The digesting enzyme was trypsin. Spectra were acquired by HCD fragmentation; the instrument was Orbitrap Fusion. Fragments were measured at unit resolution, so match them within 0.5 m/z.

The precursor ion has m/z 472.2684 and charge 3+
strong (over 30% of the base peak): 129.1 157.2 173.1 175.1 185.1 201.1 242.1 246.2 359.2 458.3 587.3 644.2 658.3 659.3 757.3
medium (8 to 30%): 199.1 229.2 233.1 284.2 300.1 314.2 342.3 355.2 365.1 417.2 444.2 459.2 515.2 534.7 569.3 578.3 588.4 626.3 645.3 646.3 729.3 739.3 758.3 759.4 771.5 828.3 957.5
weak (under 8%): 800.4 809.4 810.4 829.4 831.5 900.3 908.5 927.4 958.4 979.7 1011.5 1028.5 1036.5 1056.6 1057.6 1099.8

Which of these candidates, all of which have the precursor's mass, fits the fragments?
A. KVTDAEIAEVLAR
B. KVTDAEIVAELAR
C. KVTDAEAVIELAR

Answer: A
Matches among the b and y ions: 15 for A, 12 for B and 10 for C.

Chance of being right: 99%
Peak identities: 175.1 is y1, 246.2 is y2, 359.2 is y3, 458.3 is y4, 587.3 is y5, 658.3 is y6, 771.5 is y7, 444.2 is b4, 515.2 is b5, 644.2 is b6, 757.3 is b7, 828.3 is b8, 957.5 is b9, 1056.6 is b10, 157.2 is y1-H2O, 229.2 is y2-NH3, 342.3 is y3-NH3, 569.3 is y5-H2O, 534.7 is y10-H2O^2, 626.3 is b6-H2O, 739.3 is b7-H2O, 810.4 is b8-H2O, 800.4 is a8, 459.2 is y4 13C, 588.4 is y5 13C, 645.3 is b6 13C, 659.3 is y6 13C, 758.3 is b7 13C, 829.4 is b8 13C, 958.4 is b9 13C